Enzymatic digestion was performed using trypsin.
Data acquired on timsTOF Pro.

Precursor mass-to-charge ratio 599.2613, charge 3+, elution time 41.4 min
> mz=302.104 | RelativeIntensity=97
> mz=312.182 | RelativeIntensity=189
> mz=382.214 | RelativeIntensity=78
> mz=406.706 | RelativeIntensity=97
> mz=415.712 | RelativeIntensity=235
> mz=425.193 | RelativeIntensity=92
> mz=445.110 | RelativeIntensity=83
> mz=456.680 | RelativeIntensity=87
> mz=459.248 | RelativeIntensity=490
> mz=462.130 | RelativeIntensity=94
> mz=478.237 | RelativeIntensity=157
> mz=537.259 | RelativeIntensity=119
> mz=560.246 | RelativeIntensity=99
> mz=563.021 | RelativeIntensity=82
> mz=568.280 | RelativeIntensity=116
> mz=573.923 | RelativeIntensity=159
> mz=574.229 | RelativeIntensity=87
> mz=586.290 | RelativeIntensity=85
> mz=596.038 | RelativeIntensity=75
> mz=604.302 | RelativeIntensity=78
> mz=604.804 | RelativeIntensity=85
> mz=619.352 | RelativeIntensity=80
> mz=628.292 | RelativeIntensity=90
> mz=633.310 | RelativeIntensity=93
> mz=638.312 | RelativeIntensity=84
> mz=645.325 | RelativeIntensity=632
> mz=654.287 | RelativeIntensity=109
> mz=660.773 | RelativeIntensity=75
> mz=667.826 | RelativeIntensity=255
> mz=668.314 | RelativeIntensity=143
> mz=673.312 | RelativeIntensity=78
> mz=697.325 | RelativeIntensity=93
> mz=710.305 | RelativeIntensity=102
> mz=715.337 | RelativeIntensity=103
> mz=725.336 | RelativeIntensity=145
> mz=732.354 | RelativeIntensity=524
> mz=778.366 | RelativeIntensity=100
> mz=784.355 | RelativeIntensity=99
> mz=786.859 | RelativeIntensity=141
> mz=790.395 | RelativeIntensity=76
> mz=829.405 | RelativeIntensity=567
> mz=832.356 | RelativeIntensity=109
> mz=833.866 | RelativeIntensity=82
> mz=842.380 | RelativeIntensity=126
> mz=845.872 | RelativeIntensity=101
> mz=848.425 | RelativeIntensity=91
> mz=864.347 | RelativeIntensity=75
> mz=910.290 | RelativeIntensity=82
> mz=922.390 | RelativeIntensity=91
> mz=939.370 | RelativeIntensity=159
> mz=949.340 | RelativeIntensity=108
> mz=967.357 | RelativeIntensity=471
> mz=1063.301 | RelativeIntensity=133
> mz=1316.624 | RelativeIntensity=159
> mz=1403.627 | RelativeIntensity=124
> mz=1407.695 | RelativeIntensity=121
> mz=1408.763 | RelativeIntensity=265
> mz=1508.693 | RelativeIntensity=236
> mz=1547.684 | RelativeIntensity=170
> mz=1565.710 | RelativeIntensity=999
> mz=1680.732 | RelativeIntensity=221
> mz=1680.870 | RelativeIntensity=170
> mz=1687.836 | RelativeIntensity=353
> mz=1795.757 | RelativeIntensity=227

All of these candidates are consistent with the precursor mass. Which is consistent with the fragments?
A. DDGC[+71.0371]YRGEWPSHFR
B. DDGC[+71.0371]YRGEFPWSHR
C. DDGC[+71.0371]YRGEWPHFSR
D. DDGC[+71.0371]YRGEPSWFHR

Final answer: D, DDGC[+71.0371]YRGEPSWFHR.

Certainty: confident, 99%
Assignments: 1565.71 [y12], 645.33 [y4], 829.41 [y6], 732.35 [y5], 459.25 [y3], 967.36 [b8], 667.83 [y10++], 1508.69 [y11], 1795.76 [precursor], 1680.73 [y13], 312.18 [y2], 1547.68 [y12-H2O], 939.37 [a8], 1316.62 [y10-H2O], 832.36 [y13-NH3++], 949.34 [b8-H2O], 715.34 [y5-NH3], 462.13 [b4], 628.29 [y4-NH3], 586.29 [y9++]